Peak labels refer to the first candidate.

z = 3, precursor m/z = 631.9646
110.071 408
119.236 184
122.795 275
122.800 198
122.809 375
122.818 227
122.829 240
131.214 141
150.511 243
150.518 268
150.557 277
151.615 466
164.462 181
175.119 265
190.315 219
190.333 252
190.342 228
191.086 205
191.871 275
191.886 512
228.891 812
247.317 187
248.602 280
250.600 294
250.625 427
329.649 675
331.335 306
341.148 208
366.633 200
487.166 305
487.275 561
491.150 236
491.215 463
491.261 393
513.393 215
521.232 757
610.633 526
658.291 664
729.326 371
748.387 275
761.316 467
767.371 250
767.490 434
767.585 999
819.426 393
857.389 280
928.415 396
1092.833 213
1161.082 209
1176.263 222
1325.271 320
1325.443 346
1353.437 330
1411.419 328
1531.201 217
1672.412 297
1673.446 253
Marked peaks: 110.071 imm. H, 175.119 y1, 329.649 y6²⁺, 521.232 y5, 610.633 prec-CH4SO³⁺, 658.291 y6, 729.326 y7, 748.387 b6, 819.426 b7, 857.389 y8
Proposed sequence: [+229.1629]-GM[+15.9949]GSLGAM[+15.9949]AQAHGSSDR
Assignment confidence: 0.99
Mods: a TMT 6/10/11-plex tag on the N-terminus, oxidation on M2 and oxidation on M8; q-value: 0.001; Species: Lacticaseibacillus rhamnosus; Measured neutral mass: 1892.872 Da; Stretches of unproven order: G1-G6, M8-A9, G13-D16

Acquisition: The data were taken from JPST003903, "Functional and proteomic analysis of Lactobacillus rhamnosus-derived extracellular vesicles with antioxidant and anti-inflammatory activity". The sample was prepared from Lacticaseibacillus rhamnosus. Digestion enzyme: trypsin. Fragment ions were generated by HCD.